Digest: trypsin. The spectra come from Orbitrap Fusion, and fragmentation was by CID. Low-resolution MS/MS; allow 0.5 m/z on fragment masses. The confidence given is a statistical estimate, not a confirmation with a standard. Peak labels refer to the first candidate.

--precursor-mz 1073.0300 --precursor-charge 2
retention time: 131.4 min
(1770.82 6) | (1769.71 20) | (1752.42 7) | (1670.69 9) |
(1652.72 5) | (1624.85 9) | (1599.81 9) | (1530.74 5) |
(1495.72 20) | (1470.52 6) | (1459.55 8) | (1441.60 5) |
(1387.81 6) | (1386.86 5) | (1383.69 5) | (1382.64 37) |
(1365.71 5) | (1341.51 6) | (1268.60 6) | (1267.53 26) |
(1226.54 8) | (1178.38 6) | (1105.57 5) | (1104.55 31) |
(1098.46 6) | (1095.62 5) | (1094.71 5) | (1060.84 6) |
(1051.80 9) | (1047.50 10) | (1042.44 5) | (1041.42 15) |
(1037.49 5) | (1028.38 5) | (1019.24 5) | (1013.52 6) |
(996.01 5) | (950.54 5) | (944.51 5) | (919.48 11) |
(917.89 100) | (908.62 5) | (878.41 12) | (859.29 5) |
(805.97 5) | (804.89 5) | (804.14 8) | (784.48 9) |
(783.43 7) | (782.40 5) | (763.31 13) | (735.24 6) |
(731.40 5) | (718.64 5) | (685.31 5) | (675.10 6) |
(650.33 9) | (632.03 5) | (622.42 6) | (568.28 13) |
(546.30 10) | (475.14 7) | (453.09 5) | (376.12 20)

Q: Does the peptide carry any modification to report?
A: Yes. Modification entry: a TMT 6/10/11-plex tag on K16.

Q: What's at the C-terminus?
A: Lysine, symbol K.

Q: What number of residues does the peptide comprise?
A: Residue count: 16.

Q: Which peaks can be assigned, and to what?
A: 376.12 is y1 +K[TMT6plex], 546.30 is y3 +AV, 919.48 is y6 +DEE, 1047.50 is y7 +Q, 1104.55 is y8 +G, 1267.53 is y9 +Y, 1382.64 is y10 +D, 1495.72 is y11 +I, 1624.85 is y12 +E, 917.89 is y14++ +PL, 650.33 is b5, 763.31 is b6 +I, 878.41 is b7 +D, 1041.42 is b8 +Y, 1098.46 is b9 +G, 1226.54 is b10 +Q, 1341.51 is b11 +D, 1470.52 is b12 +E, 1599.81 is b13 +E, 1670.69 is b14 +A, 1769.71 is b15 +V, 804.14 is y12-H2O++, 1652.72 is b14-H2O, 622.42 is a5, 1013.52 is a8, 1042.44 is b8 iso1, 1105.57 is y8 iso1, 1268.60 is y9 iso1, 1383.69 is y10 iso1, 1770.82 is b15 iso1

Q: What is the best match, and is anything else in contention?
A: FYPLEIDYGQDEEAVK[TMT6plex] (99%)

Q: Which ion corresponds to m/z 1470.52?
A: The peak at m/z 1470.52 comes from b12, that is, the first 12 residues (FYPLEIDYGQDE), charge 1+.